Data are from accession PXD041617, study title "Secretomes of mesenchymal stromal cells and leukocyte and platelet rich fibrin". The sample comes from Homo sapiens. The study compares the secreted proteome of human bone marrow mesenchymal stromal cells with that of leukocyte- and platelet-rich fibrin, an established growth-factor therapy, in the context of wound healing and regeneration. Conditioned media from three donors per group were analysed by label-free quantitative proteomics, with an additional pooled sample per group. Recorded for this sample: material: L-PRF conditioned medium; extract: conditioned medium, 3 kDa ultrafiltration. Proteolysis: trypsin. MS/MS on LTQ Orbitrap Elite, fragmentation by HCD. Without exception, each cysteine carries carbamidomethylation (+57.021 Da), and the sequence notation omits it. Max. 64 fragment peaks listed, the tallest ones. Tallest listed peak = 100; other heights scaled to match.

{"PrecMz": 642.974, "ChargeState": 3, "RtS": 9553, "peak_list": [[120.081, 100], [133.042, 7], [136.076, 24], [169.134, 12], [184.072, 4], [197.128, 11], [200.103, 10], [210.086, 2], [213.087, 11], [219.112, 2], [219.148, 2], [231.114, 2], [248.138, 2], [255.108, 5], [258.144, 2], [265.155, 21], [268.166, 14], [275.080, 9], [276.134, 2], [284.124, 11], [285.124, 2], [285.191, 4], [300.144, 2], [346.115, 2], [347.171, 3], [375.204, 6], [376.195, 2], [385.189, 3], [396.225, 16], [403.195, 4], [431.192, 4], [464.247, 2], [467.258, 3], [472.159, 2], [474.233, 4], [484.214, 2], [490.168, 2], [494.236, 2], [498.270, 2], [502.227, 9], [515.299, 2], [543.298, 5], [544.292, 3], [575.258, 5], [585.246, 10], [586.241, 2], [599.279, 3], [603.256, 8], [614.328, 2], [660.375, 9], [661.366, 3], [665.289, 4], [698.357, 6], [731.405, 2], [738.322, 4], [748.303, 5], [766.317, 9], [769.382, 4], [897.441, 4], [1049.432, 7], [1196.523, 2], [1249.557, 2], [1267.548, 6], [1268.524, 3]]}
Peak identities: 120.081 [immonium F], 133.042 [immonium C(cam)], 136.076 [immonium Y], 169.134 [internal-PV-CO], 197.128 [internal-PV], 200.103 [internal-AQ], 213.087 [internal-PD], 219.112 [internal-AF], 248.138 [internal-QF-CO], 258.144 [internal-SGL], 265.155 [y2], 268.166 [internal-APV], 275.080 [b3], 276.134 [internal-QF], 284.124 [internal-PDA], 346.115 [b4], 347.171 [internal-AQF], 375.204 [y3-H2O], 396.225 [internal-PVAQ], 431.192 [internal-PDAF], 464.247 [y4], 472.159 [b6-H2O], 490.168 [b6], 502.227 [internal-PDAFA], 575.258 [a7], 585.246 [b7-H2O], 599.279 [internal-PDAFAP], 603.256 [b7], 660.375 [y6], 731.405 [y7], 738.322 [a8], 748.303 [b8-H2O], 766.317 [b8], 1049.432 [b11], 1196.523 [b12], 1267.548 [b13]
Peptide: GGCASGLYPDAFAPVAQFV
Probability: 0.99
Modifications: only the fixed ones | Bond coverage: 10 of 18 | Protein's organism: Homo sapiens | Neutral mass: 1925.900 Da | Specificity: one end was not made by the enzyme